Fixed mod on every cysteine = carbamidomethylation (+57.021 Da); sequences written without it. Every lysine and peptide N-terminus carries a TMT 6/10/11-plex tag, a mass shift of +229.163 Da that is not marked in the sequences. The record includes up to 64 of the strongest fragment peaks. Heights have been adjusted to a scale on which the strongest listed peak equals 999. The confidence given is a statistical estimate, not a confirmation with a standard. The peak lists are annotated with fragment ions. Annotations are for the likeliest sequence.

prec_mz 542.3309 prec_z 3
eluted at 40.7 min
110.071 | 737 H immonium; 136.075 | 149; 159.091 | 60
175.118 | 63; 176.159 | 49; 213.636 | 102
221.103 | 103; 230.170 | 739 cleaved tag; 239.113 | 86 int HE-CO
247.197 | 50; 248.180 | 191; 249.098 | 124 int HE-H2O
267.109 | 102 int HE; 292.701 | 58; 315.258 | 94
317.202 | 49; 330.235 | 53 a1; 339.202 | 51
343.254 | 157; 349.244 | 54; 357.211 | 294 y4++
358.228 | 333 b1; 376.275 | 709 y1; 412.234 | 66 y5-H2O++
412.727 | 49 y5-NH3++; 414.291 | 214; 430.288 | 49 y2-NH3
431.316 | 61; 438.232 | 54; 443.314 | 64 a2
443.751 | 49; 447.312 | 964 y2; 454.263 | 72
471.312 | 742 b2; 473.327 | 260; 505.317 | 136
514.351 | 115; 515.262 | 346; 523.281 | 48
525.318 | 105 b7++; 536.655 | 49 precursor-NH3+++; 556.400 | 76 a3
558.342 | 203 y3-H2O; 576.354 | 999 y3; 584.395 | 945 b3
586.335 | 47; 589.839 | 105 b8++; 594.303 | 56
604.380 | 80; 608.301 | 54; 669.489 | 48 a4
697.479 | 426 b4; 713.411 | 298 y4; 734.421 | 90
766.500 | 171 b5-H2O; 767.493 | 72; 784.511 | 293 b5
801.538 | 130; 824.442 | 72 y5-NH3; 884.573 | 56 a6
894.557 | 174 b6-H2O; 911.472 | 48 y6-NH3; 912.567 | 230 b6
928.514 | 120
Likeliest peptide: QLLISQHEAK
Confidence: secure
Mods: only the fixed ones
Error: -0.3 ppm
Bonds covered: 9 of 9
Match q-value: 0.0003
Observed mass: 1623.971 Da

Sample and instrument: Organisms in this study: Homo sapiens and Mus musculus. Conditions of this sample: method: TMT isobaric labelling, high pH reversed-phase fractionation, nanoLC-MS/MS DDA; fraction: fraction 3. Digestion of the proteins employed trypsin. These are HCD spectra.